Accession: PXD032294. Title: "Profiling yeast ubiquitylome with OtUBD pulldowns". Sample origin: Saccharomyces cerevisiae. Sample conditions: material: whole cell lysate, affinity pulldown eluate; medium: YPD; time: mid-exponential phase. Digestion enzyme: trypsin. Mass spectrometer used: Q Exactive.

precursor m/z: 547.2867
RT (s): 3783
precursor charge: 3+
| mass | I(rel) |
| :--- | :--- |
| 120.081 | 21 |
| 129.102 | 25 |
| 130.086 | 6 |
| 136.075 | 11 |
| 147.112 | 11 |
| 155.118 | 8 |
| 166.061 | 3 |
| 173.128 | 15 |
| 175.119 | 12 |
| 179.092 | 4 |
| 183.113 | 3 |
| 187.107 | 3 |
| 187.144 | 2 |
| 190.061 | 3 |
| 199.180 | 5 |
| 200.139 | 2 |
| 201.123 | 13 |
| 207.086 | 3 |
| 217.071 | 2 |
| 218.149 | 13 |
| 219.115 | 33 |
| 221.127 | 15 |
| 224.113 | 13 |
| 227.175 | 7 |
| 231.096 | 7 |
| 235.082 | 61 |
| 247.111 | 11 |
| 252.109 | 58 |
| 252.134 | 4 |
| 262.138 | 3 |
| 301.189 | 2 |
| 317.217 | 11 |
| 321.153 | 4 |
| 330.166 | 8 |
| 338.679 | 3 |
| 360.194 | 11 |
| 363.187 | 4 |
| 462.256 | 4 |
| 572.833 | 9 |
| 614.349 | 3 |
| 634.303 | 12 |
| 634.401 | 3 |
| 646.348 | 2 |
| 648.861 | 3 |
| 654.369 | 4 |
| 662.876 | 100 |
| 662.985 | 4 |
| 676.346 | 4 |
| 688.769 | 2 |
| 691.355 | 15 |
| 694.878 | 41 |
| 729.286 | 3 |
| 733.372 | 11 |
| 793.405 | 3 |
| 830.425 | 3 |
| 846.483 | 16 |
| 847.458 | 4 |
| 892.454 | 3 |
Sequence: NHPM[+15.9949]AIIRPSFANR
ID confidence: 99%
Modifications: oxidation on M4
Molecular formula: C71H114N24O19S
Bonds covered: 8 of 13
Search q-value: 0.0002
Protein's organism: Saccharomyces cerevisiae
Order taken from the database: N1-H2, A5-I7, P9-F11
Peaks accounted for:
y1	175.119
y3	360.194
y6	691.355
y7	847.458
y10^2+	572.833
y11^2+	646.348
y12^2+	694.878
b2	252.109
b7	793.405
b12^2+	676.346
b13^2+	733.372
y7-NH3	830.425
y11-CH4SO^2+	614.349
y12-CH4SO^2+	662.876
b2-NH3	235.082
a2	224.113
internal II-CO	199.180
internal FA	219.115
internal II	227.175
imm F	120.081